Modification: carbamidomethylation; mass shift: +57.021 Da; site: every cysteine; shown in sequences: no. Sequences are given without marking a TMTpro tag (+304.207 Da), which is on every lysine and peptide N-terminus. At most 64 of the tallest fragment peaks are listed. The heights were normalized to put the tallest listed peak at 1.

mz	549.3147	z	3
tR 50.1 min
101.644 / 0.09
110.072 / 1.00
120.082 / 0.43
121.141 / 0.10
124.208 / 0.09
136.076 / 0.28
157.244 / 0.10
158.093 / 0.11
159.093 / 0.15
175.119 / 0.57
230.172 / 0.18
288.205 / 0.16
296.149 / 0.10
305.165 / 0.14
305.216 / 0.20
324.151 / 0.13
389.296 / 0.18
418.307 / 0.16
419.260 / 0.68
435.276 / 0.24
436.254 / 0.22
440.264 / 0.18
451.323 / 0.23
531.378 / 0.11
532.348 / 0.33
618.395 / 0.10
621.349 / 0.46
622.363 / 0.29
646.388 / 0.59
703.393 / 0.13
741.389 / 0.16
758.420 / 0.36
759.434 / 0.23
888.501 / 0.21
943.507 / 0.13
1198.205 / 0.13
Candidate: NLNLEHWLFR, probable, 90%
Modified residues: only the fixed ones | Theoretical neutral mass: 1644.9061 Da | Mass error: +9.8 ppm | Explained intensity: 64% | Bonds covered: 7 of 9 | Organism: Mus musculus | Measured neutral mass: 1644.922 Da
Fragment matches:
101.644 / 0.09 <n/a>
110.072 / 1.00 <Imm-H>
120.082 / 0.43 <Imm-F>
121.141 / 0.10 <n/a>
124.208 / 0.09 <n/a>
136.076 / 0.28 <n/a>
157.244 / 0.10 <n/a>
158.093 / 0.11 <y1-NH3>
159.093 / 0.15 <Imm-W>
175.119 / 0.57 <y1>
230.172 / 0.18 <n/a>
288.205 / 0.16 <n/a>
296.149 / 0.10 <n/a>
305.165 / 0.14 <y2-NH3>
305.216 / 0.20 <tag ion>
324.151 / 0.13 <n/a>
389.296 / 0.18 <n/a>
418.307 / 0.16 <n/a>
419.260 / 0.68 <b1>
435.276 / 0.24 <y3>
436.254 / 0.22 <n/a>
440.264 / 0.18 <n/a>
451.323 / 0.23 <n/a>
531.378 / 0.11 <n/a>
532.348 / 0.33 <b2>
618.395 / 0.10 <a3>
621.349 / 0.46 <y4>
622.363 / 0.29 <n/a>
646.388 / 0.59 <b3>
703.393 / 0.13 <n/a>
741.389 / 0.16 <y5-NH3>
758.420 / 0.36 <y5>
759.434 / 0.23 <n/a>
888.501 / 0.21 <b5>
943.507 / 0.13 <n/a>
1198.205 / 0.13 <n/a>

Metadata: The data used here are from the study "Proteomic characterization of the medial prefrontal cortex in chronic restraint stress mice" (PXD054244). The sample was taken from Mus musculus. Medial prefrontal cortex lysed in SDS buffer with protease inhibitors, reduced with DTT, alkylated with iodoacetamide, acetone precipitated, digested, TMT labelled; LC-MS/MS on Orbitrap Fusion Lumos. Conditions of this sample: material: medial prefrontal cortex. Digestion was done with trypsin. The data come from Orbitrap Fusion Lumos.